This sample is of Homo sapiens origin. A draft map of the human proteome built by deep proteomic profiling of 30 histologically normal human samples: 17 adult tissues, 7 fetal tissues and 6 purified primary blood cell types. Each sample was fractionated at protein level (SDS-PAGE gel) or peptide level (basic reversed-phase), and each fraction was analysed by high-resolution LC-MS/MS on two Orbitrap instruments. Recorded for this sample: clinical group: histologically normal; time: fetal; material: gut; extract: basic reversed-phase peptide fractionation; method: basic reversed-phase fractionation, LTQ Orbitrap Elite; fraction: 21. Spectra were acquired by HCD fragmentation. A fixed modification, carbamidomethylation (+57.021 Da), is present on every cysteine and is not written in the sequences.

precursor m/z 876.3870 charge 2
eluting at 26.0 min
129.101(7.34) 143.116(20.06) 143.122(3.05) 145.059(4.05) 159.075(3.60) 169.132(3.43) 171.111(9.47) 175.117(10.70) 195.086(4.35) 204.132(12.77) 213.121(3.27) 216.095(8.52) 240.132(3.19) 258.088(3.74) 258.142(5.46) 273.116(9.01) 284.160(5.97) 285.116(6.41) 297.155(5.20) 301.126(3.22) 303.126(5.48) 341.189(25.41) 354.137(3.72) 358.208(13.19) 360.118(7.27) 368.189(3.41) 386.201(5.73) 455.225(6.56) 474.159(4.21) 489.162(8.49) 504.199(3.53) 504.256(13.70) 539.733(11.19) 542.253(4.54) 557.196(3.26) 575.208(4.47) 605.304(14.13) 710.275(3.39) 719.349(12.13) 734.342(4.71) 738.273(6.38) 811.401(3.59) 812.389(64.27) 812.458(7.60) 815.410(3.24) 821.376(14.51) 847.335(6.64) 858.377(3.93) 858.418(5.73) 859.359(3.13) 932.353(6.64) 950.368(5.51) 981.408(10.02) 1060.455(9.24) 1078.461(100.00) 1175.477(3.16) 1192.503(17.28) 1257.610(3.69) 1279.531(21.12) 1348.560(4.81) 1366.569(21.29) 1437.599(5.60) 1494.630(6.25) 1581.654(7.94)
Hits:
* GLSGASSNPCSETYHGK (confidence 0.99)
Modifications: only the fixed ones
Formula: C71H110N22O28S
Backbone bonds with an ion: 14 of 16
Protein: Carboxypeptidase A1 (CPA1, P15085)
Residues: 262-278
Protein's organism: Homo sapiens
Neutral mass: 1750.759 Da
Labelled peaks:
129.101(7.34)(y1-H2O) 143.116(20.06)(a2) 143.122(3.05)(unknown) 145.059(4.05)(int SG) 159.075(3.60)(int AS) 169.132(3.43)(unknown) 171.111(9.47)(b2) 175.117(10.70)(unknown) 195.086(4.35)(int HG) 204.132(12.77)(y2) 213.121(3.27)(unknown) 216.095(8.52)(int SGA) 240.132(3.19)(b3-H2O) 258.088(3.74)(int PC) 258.142(5.46)(b3) 273.116(9.01)(unknown) 284.160(5.97)(unknown) 285.116(6.41)(unknown) 297.155(5.20)(b4-H2O) 301.126(3.22)(unknown) 303.126(5.48)(unknown) 341.189(25.41)(y3) 354.137(3.72)(unknown) 358.208(13.19)(a5) 360.118(7.27)(unknown) 368.189(3.41)(b5-H2O) 386.201(5.73)(b5) 455.225(6.56)(b6-H2O) 474.159(4.21)(unknown) 489.162(8.49)(unknown) 504.199(3.53)(unknown) 504.256(13.70)(y4) 539.733(11.19)(y9^2+) 542.253(4.54)(b7-H2O) 557.196(3.26)(unknown) 575.208(4.47)(int PCSET) 605.304(14.13)(y5) 710.275(3.39)(unknown) 719.349(12.13)(unknown) 734.342(4.71)(y6) 738.273(6.38)(int PCSETY) 811.401(3.59)(unknown) 812.389(64.27)(unknown) 812.458(7.60)(unknown) 815.410(3.24)(unknown) 821.376(14.51)(y7) 847.335(6.64)(unknown) 858.377(3.93)(unknown) 858.418(5.73)(unknown) 859.359(3.13)(unknown) 932.353(6.64)(unknown) 950.368(5.51)(unknown) 981.408(10.02)(y8) 1060.455(9.24)(y9-H2O) 1078.461(100.00)(y9) 1175.477(3.16)(y10-NH3) 1192.503(17.28)(y10) 1257.610(3.69)(unknown) 1279.531(21.12)(y11) 1348.560(4.81)(y12-H2O) 1366.569(21.29)(y12) 1437.599(5.60)(y13) 1494.630(6.25)(y14) 1581.654(7.94)(y15)